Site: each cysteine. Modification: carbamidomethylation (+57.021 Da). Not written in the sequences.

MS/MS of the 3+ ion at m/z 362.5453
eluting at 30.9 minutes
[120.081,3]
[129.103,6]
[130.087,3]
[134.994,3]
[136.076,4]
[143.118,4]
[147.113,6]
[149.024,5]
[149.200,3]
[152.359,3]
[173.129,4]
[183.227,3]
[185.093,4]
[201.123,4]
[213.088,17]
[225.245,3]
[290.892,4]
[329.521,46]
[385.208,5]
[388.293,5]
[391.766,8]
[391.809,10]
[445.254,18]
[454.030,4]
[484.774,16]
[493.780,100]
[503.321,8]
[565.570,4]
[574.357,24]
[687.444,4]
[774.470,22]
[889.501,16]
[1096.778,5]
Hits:
#1 VPDSIADKLK - very strong, 99%
Calculated mass: 1084.6128 Da | Error: +1.1 ppm | Intensity explained: 81% | Backbone bonds with an ion: 8 of 9 | Protein: Prestin (SLC26A5, P58743) | Protein's organism: Homo sapiens | Stretches of unproven order: K8-L9
Ion assignments: 147.113 -> y1; 388.293 -> y3; 503.321 -> y4; 574.357 -> y5; 687.444 -> y6; 774.470 -> y7; 889.501 -> y8; 445.254 -> y8^2+; 493.780 -> y9^2+; 329.521 -> y9^3+; 129.103 -> y1-18; 130.087 -> y1-17; 484.774 -> y9-18^2+; 173.129 -> SI-28 internal; 185.093 -> PD-28 internal; 201.123 -> SI internal; 213.088 -> PD internal

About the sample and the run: Organism of origin: Homo sapiens. Protein cleavage by trypsin. The technique used to fragment the peptides was HCD.